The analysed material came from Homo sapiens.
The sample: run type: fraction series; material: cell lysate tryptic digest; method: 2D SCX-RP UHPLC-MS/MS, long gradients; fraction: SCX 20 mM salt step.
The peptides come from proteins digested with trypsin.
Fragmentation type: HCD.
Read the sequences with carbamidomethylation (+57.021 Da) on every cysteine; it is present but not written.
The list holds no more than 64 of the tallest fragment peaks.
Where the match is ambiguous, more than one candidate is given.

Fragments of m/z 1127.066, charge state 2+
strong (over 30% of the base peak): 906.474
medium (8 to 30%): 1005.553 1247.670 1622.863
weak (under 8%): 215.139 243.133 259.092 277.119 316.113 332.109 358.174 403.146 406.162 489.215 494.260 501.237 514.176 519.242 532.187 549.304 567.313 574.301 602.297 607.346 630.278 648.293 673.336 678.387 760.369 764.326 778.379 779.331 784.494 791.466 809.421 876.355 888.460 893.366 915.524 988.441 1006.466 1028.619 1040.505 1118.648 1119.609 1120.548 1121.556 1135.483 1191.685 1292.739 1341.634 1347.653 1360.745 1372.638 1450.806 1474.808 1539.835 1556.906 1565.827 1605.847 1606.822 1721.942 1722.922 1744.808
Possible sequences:
  ELFQ[Deamidated]EMNIELVPPYMIASK - very high
PTMs: deamidation on Q4 | Formula: C103H161N21O31S2 | Calculated mass: 2252.1109 Da | Intensity explained: 66% | Backbone bonds with an ion: 11 of 18 | Source protein: Actin-like protein 6A (ACTL6A, O96019) | Protein positions: 208-226 | Species: Homo sapiens | Neutral mass: 2252.117 Da | Order not shown by the fragments: E1-L2, F3-Q4, P13-Y14, M15-K19
Peak assignments:
y5 549.304
y7 809.421
y8 906.474
y9 1005.553
y10 1118.648
y11 1247.670
y12 1360.745
y13 1474.808
y14 1605.847
b2 243.133
b4 519.242
b5 648.293
b6 779.331
b7 893.366
b8 1006.466
b9 1135.483
b11 1347.653
y8-H2O 888.460
b4-H2O 501.237
b5-H2O 630.278
b7-NH3 876.355
b8-H2O 988.441
a2 215.139
int(Q[Deamidated]E) 259.092
int(FQ[Deamidated]) 277.119
int(PPY) 358.174
int(FQ[Deamidated]E) 406.162
int(PPYM) 489.215
int(PPYMI) 602.297
int(PPYMIA) 673.336